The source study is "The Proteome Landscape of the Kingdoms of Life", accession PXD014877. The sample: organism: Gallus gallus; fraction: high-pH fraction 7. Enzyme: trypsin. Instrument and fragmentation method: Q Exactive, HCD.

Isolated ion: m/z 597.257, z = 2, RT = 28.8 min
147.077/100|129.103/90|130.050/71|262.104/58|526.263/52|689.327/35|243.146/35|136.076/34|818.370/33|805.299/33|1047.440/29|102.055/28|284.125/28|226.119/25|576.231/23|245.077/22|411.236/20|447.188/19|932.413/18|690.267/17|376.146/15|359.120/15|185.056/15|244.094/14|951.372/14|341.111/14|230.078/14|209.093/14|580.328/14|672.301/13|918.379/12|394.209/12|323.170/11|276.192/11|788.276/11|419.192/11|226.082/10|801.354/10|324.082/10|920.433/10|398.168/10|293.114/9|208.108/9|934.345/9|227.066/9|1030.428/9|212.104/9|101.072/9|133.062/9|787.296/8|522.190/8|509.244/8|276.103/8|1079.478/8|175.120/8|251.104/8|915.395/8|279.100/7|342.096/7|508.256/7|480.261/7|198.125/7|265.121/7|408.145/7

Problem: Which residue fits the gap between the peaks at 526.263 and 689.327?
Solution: For a gap of 163.064, the match is tyrosine (Y), with residue mass 163.063.

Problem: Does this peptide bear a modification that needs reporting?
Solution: No, there is none to report.

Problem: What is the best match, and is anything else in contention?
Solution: KNPADYENDQ - 99%

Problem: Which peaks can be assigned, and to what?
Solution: 147.077 (y1), 262.104 (y2), 376.146 (y3), 951.372 (y8), 243.146 (b2), 411.236 (b4), 526.263 (b5), 689.327 (b6), 818.370 (b7), 932.413 (b8), 1047.440 (b9), 130.050 (y1-NH3), 244.094 (y2-H2O), 245.077 (y2-NH3), 359.120 (y3-NH3), 934.345 (y8-NH3), 226.119 (b2-NH3), 323.170 (b3-NH3), 394.209 (b4-NH3), 508.256 (b5-H2O), 672.301 (b6-NH3), 212.104 (internal NP), 230.078 (internal ND), 251.104 (internal DY-CO), 265.121 (internal YE-CO), 279.100 (internal DY), 284.125 (internal PAD), 293.114 (internal YE), 398.168 (internal NPAD), 447.188 (internal PADY), 576.231 (internal PADYE), 101.072 (Q immonium), 102.055 (E immonium), 136.076 (Y immonium)

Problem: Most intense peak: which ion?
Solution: Peak at m/z 147.077, assigned y1: the last residue (Q), charge 1+.